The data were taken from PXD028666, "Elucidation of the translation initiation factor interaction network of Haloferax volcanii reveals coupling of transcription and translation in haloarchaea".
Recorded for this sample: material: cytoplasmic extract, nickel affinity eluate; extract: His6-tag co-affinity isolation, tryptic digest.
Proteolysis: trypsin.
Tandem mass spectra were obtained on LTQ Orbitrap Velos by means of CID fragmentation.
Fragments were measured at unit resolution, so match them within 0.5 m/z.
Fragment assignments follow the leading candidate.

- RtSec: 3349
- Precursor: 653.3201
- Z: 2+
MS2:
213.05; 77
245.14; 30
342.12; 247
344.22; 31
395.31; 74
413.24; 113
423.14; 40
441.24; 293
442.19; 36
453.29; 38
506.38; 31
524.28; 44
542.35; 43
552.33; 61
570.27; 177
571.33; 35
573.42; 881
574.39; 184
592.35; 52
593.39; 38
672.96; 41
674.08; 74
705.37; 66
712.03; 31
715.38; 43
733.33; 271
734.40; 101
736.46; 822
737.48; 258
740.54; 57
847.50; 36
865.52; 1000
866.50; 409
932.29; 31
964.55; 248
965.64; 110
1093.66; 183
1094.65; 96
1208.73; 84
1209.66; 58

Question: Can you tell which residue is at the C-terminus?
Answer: Arginine, written R.

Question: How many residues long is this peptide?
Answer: 11 residues in total.

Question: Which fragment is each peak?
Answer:
573.42 → y(5)
736.46 → y(6)
865.52 → y(7)
964.55 → y(8)
1093.66 → y(9)
1208.73 → y(10)
213.05 → b(2)
342.12 → b(3)
441.24 → b(4)
570.27 → b(5)
733.33 → b(6)
847.50 → y(7)-H2O
423.14 → b(4)-H2O
552.33 → b(5)-H2O
715.38 → b(6)-H2O
413.24 → a(4)
542.35 → a(5)
705.37 → a(6)
442.19 → b(4) isotope
571.33 → b(5) isotope
574.39 → y(5) isotope
734.40 → b(6) isotope
737.48 → y(6) isotope
866.50 → y(7) isotope
965.64 → y(8) isotope
1094.65 → y(9) isotope
1209.66 → y(10) isotope

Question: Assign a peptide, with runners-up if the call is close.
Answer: PDEVEYPSTLR, almost certain

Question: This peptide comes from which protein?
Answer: Transcriptional regulator (FQA18_17945, A0A558FYM5), residues 19 to 29 (other genes whose proteins hold it: 2).

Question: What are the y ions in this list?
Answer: y5, y6, y7, y8, y9 and y10.

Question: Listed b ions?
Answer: b2, b3, b4, b5 and b6.